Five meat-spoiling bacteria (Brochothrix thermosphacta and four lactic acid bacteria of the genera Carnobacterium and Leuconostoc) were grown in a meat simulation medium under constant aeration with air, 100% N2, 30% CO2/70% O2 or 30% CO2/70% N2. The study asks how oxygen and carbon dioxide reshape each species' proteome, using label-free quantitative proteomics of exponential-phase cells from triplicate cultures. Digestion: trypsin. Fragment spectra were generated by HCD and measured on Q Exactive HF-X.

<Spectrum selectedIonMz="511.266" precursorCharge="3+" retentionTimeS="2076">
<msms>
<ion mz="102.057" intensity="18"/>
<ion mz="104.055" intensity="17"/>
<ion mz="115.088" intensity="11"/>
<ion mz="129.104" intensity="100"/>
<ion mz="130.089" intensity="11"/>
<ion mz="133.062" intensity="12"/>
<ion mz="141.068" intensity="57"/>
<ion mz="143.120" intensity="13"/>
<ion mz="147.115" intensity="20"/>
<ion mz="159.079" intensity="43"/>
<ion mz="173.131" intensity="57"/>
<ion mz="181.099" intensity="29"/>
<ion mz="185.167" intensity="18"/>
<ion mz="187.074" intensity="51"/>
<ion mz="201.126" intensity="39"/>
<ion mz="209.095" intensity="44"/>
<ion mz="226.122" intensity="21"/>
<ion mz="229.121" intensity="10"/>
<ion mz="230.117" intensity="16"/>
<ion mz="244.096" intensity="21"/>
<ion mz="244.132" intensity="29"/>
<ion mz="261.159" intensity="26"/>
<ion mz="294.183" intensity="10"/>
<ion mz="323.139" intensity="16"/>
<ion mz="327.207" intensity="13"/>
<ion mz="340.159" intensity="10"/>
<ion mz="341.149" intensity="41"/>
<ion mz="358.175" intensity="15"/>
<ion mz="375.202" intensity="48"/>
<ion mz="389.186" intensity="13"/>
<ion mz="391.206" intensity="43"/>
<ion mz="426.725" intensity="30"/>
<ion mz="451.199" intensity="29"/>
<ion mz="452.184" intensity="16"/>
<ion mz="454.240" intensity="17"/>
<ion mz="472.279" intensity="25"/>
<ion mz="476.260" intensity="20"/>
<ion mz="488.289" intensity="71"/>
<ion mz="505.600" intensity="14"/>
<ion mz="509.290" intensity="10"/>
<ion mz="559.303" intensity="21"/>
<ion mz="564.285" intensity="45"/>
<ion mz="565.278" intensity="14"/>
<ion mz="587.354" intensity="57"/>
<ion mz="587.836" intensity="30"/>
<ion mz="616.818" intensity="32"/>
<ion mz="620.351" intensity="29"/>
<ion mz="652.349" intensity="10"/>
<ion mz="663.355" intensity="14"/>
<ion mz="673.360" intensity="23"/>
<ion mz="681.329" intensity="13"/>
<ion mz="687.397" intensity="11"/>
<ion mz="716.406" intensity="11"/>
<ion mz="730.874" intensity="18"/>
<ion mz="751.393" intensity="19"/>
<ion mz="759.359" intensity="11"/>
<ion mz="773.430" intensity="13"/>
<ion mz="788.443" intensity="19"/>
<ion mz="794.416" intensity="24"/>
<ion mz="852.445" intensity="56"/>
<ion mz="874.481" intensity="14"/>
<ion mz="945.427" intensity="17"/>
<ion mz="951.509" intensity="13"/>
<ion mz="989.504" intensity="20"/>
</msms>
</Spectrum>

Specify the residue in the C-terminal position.
Lysine, i.e. K.

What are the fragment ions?
147.115 is y1 +K, 261.159 is y2 +N, 375.202 is y3 +N, 488.289 is y4 +L, 587.354 is y5 +V, 294.183 is y5++, 716.406 is y6 +E, 773.430 is y7 +G, 874.481 is y8 +T, 989.504 is y9 +D, 559.303 is y10++ +K, 616.818 is y11++ +D, 673.360 is y12++ +I, 730.874 is y13++ +D, 187.074 is b2 +AD, 759.359 is b7, 945.427 is b9 +GE, 129.104 is y1-H2O, 130.089 is y1-NH3, 244.132 is y2-NH3, 358.175 is y3-NH3, 159.079 is a2, 327.207 is internal VLN, 102.057 is imm E

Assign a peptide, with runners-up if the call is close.
ADIDKDTGEVLNNK
Estimated confidence: 0.99
Alternative assignments: none
Probable second peptide in the scan: QPDQIVTMTKPM(+15.99)K [z=3] - 226.122 is b2, 341.149 is b3, 391.206 is y3, 620.351 is y5, 751.393 is y6, 852.445 is y7, 951.509 is y8